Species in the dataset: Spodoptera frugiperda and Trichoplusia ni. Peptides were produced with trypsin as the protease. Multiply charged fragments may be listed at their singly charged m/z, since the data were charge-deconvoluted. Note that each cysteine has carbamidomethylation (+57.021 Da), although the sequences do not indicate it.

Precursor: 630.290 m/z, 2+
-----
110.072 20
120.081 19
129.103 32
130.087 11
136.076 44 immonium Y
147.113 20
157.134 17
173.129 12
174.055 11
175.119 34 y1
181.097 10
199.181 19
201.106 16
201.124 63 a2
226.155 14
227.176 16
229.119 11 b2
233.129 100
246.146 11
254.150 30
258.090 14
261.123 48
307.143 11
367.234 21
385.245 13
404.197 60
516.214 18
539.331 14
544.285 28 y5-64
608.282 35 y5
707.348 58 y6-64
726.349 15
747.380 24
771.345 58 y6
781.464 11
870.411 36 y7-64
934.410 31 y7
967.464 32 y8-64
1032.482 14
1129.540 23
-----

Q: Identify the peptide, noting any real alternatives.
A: DLPYYSAM[+15.9949]QR (0.99)

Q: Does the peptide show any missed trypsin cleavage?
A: There are none.

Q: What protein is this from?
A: SFRICE_018365 (SFRICE_018365, A0A2H1VWD8, Spodoptera frugiperda), residues 297 to 306 (other genes whose proteins hold it: 1).